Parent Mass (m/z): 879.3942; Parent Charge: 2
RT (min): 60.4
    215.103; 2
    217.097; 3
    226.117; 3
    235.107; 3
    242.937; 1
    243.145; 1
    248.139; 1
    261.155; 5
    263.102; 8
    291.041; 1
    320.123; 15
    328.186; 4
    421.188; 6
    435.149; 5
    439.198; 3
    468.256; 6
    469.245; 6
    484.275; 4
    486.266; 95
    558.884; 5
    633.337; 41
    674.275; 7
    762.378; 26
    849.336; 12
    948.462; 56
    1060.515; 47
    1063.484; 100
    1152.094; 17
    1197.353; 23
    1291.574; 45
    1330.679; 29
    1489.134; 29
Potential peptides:
* FDGFDLDWEFPQNK - 99%
Modifications: none | Chemical formula: C83H108N18O25 | Calculated monoisotopic mass: 1756.7733 Da | Error: +0.3 ppm | Bonds covered: 9 of 13 | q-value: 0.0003
Identified fragments:
226.117,PQ internal
235.107,a2
243.145,y2-H2O
261.155,y2
263.102,b2
320.123,b3
435.149,DGFD internal
468.256,y4-H2O
469.245,y4-NH3
486.266,y4
633.337,y5
762.378,y6
948.462,y7
1063.484,y8
1291.574,y10

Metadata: Protein cleavage by trypsin. The experiment used Q Exactive as its mass spectrometer.